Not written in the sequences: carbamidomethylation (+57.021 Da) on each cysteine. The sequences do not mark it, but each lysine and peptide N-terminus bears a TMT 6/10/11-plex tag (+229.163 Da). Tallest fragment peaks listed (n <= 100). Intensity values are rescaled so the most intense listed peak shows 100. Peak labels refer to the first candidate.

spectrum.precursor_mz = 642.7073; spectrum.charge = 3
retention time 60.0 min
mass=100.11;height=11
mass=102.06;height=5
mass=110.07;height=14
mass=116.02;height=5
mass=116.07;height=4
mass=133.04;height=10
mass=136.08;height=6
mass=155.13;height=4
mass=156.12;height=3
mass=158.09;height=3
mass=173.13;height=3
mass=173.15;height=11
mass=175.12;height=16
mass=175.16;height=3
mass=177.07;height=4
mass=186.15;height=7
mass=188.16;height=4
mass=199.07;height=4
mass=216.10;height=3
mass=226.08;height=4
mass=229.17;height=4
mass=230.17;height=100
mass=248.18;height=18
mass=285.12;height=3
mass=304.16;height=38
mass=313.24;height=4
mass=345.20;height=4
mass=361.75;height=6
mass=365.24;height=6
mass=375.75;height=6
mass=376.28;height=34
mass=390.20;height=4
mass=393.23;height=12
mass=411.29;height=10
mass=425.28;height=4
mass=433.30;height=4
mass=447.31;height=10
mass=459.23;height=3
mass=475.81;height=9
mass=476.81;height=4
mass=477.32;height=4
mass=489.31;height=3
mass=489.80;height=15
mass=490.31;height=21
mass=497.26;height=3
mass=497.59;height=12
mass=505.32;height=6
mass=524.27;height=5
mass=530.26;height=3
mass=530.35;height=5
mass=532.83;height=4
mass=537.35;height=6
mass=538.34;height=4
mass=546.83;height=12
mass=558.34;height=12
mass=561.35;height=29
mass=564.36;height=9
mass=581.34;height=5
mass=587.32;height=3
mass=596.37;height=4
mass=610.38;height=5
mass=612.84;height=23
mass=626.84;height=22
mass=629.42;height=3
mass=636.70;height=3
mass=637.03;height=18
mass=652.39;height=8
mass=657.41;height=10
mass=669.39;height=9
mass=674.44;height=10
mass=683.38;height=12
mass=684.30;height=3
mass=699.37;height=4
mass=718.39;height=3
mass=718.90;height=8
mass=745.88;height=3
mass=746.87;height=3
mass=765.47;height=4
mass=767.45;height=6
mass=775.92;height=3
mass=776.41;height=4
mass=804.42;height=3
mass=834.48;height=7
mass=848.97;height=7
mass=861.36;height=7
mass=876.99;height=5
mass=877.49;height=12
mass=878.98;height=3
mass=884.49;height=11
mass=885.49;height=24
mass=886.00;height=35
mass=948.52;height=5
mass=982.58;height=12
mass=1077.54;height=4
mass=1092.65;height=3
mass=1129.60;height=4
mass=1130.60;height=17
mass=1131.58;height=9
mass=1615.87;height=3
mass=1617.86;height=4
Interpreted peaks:
102.06: imm E
133.04: imm C(cam)
136.08: imm Y
230.17: tag ion
365.24: a1
375.75: b2(2+)
376.28: y1
393.23: b1
425.28: b3(2+)
489.80: b4(2+)
490.31: y2
546.83: b5(2+)
561.35: y3
626.84: b6(2+)
636.70: parent-H2O(3+)
637.03: parent-NH3(3+)
657.41: y4-NH3
674.44: y4
683.38: b7(2+)
718.90: b8(2+)
767.45: y9(2+)
775.92: b9(2+)
834.48: y5
948.52: y6
1077.54: y7
1092.65: b5
Candidate: YKVENCLANK [confident]
Modifications: only the fixed ones; Elemental formula: C77[13C]12H147N18[15N]3O23S; Theoretical neutral mass: 1925.1013 Da; Precursor mass error: -0.6 ppm; Protein's organism: Canis lupus; Stretches of unproven order: none

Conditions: Sample: Canis lupus familiaris. Experimental condition: material: cerebrospinal fluid; multiplexed groups: intervertebral disc herniation and healthy control, with pooled internal standard. Enzymatic digestion was performed using trypsin. The data come from Q Exactive Plus.